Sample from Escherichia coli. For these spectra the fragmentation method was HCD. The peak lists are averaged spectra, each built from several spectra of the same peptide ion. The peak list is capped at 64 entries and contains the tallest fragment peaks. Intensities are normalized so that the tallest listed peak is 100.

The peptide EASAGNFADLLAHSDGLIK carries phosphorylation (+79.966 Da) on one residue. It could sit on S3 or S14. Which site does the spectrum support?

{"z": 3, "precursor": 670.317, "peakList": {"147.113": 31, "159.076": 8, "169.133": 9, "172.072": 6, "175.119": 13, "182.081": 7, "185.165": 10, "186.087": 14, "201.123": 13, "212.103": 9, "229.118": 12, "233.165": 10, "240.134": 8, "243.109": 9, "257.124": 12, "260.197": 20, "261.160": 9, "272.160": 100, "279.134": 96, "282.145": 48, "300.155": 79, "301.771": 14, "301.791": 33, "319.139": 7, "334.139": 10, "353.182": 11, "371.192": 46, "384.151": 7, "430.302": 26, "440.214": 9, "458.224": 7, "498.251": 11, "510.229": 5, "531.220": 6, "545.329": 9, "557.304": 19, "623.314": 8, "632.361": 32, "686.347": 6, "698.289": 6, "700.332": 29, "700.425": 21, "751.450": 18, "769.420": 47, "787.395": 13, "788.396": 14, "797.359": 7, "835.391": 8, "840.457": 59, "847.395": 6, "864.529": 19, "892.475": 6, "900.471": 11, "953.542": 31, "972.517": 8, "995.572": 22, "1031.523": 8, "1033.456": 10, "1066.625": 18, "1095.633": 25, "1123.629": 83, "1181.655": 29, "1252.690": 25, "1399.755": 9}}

The fragment evidence, y6 at 632.361, y7 at 769.420 and y8 at 840.457, agrees with S3 but not with S14. Site assignment: S3 (EAS[Phospho]AGNFADLLAHSDGLIK).

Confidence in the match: high, 99%
Identified fragments: {"y1": 147.11, "AGN internal": 243.11, "y2": 260.20, "ADL internal": 300.16, "GNF internal": 319.14, "FAD internal": 334.14, "y4": 430.30, "y5": 545.33, "y6": 632.36, "y7": 769.42, "y8": 840.46, "y9": 953.54, "y10": 1066.63, "y11": 1181.66, "y12": 1252.69, "y13": 1399.76}